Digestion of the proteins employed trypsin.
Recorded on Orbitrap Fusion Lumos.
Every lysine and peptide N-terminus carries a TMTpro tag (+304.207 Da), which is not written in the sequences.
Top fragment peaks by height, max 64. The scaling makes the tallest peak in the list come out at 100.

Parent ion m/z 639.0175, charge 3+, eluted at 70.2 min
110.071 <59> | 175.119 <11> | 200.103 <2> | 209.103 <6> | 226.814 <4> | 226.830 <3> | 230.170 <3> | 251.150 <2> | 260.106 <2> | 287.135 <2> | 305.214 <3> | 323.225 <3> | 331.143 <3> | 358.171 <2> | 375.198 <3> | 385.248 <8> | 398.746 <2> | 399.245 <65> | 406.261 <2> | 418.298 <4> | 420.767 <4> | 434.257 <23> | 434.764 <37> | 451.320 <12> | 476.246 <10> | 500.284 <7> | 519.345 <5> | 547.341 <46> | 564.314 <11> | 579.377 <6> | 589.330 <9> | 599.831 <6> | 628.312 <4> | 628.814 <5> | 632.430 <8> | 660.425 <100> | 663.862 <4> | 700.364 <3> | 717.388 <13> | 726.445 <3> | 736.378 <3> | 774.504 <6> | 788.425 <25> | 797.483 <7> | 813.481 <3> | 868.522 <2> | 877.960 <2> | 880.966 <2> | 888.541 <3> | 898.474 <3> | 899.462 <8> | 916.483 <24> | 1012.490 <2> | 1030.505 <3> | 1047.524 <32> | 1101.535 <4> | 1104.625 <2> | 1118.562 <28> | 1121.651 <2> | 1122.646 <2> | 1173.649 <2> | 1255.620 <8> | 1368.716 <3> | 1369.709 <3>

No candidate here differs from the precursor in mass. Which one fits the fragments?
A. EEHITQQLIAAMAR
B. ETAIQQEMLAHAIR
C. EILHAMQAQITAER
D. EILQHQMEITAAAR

C, that is, EILHAMQAQITAER. Matched b and y ions per candidate: 3 for A, 2 for B, 23 for C and 7 for D.

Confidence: 0.99
Peaks accounted for: 110.071: immonium H; 175.119: y1; 200.103: int QA; 209.103: int HA; 251.150: int LH; 260.106: int MQ; 287.135: y2-NH3; 305.214: tag ion; 331.143: int AMQ; 358.171: y3-NH3; 375.198: y3; 399.245: b4++; 406.261: a1; 434.257: b1; 434.764: b5++; 476.246: y4; 500.284: b6++; 519.345: a2; 547.341: b2; 564.314: b7++; 589.330: y5; 599.831: b8++; 628.312: y11++; 628.814: y11++ isotope; 632.430: a3; 660.425: b3; 663.862: b9++; 700.364: y6-NH3; 717.388: y6; 788.425: y7; 797.483: b4; 868.522: b5; 898.474: y8-H2O; 899.462: y8-NH3; 916.483: y8; 1030.505: y9-NH3; 1047.524: y9; 1101.535: y10-NH3; 1118.562: y10; 1255.620: y11; 1368.716: y12; 1369.709: y12 isotope
Apparently also in the isolation window: LVSGLNSESFQK, charge 3, m/z 639.70; its peaks: 451.320: y1; 579.377: y2; 726.445: y3; 774.504: b5; 813.481: y4; 888.541: b6; 1104.625: b8